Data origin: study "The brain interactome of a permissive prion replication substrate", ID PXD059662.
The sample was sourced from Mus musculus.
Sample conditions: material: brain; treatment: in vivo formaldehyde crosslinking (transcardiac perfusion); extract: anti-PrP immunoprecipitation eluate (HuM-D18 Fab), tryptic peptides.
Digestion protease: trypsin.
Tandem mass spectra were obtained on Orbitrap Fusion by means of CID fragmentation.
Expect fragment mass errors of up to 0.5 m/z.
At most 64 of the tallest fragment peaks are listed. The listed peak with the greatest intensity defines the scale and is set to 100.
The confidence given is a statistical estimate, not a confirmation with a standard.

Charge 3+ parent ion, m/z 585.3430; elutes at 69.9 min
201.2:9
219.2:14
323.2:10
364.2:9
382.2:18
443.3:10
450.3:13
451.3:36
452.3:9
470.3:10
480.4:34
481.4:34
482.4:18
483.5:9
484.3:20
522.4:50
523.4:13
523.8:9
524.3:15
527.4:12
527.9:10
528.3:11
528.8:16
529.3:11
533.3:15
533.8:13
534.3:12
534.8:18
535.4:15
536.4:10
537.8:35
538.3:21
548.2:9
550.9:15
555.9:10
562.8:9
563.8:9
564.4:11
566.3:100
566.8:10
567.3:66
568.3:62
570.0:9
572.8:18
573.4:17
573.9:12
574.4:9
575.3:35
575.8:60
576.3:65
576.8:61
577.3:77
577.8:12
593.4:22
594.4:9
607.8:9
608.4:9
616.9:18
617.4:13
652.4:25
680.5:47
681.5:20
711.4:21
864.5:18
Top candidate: NLK(itraq8)EDGISAAK(itraq8) (firm, 99%)
Mods: an iTRAQ 8-plex tag on K3 and an iTRAQ 8-plex tag on K11; Calculated monoisotopic mass: 1753.0195 Da; Precursor mass error: -7.0 ppm; Source protein: Guanine nucleotide-binding protein G(o) subunit alpha (Gnao1, P18872); Precursor neutral mass: 1753.007 Da
Fragment annotation:
201.2:9 ?
219.2:14 ?
323.2:10 ?
364.2:9 ?
382.2:18 ?
443.3:10 ?
450.3:13 ?
451.3:36 y1
452.3:9 y1+i
470.3:10 ?
480.4:34 ?
481.4:34 ?
482.4:18 ?
483.5:9 ?
484.3:20 ?
522.4:50 y2
523.4:13 y2+i
523.8:9 ?
524.3:15 ?
527.4:12 ?
527.9:10 ?
528.3:11 ?
528.8:16 ?
529.3:11 ?
533.3:15 ?
533.8:13 ?
534.3:12 ?
534.8:18 ?
535.4:15 ?
536.4:10 ?
537.8:35 b7(2+)
538.3:21 ?
548.2:9 ?
550.9:15 ?
555.9:10 ?
562.8:9 ?
563.8:9 ?
564.4:11 ?
566.3:100 ?
566.8:10 ?
567.3:66 ?
568.3:62 ?
570.0:9 ?
572.8:18 ?
573.4:17 ?
573.9:12 ?
574.4:9 ?
575.3:35 y3-H2O
575.8:60 ?
576.3:65 ?
576.8:61 ?
577.3:77 ?
577.8:12 ?
593.4:22 y3
594.4:9 y3+i
607.8:9 ?
608.4:9 ?
616.9:18 b9(2+)
617.4:13 ?
652.4:25 b10(2+)
680.5:47 y4
681.5:20 y4+i
711.4:21 ?
864.5:18 ?